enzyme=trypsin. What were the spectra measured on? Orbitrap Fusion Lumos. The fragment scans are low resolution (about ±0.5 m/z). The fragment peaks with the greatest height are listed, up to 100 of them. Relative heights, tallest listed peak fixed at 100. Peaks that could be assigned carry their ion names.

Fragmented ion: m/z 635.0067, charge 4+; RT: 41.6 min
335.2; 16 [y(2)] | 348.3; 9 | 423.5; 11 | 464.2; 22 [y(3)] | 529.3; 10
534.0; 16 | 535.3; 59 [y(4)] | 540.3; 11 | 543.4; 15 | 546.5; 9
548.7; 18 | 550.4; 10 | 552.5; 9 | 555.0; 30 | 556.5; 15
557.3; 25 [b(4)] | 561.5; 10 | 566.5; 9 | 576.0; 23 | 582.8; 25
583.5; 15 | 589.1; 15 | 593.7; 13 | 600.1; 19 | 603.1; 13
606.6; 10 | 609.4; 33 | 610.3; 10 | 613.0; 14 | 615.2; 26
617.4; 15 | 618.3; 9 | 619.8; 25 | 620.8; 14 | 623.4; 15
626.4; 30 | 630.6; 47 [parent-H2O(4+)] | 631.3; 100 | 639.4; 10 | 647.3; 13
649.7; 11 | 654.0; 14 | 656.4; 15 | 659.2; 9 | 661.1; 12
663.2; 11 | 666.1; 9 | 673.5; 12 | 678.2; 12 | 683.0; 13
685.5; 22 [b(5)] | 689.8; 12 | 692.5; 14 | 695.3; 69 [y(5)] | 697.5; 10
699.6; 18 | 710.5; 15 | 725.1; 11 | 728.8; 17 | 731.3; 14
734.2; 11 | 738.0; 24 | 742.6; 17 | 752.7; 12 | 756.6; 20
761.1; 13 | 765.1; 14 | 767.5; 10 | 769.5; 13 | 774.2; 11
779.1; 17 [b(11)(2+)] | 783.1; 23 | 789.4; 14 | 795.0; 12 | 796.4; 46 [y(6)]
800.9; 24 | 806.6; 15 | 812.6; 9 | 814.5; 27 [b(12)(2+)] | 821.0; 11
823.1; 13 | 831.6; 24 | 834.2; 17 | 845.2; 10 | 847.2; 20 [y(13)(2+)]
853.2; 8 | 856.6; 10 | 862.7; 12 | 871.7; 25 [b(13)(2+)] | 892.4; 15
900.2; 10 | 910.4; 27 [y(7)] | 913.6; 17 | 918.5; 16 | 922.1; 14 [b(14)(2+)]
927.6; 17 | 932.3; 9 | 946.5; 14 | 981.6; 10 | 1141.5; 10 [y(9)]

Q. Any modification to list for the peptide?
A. Yes, this peptide has carbamidomethylation on C2, carbamidomethylation on C3, carbamidomethylation on C6, carbamidomethylation on C11, carbamidomethylation on C15 and carbamidomethylation on C18.

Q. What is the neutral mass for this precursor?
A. 2535.998 Da, from (m/z − 1.00728) × 4.

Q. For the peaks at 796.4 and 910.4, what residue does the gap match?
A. The step is 114.0; asparagine (N) has residue mass 114.0 and matches it.

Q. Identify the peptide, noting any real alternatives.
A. HC[Carbamidomethyl]C[Carbamidomethyl]VKC[Carbamidomethyl]FEKFC[Carbamidomethyl]ANTC[Carbamidomethyl]AEC[Carbamidomethyl]R
Conf.: high, 99%

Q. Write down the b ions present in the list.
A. b4, b5, b11, b12, b13 and b14.

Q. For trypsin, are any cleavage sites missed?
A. 2: after K5 and K9.

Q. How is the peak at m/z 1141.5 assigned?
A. For m/z 1141.5, the assignment is y(9): the last 9 residues (CANTCAECR), charge 1+.

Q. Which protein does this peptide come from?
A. Four and a half LIM domains protein 1 (FHL1, A0A6J0V5X6), residues 42 to 60.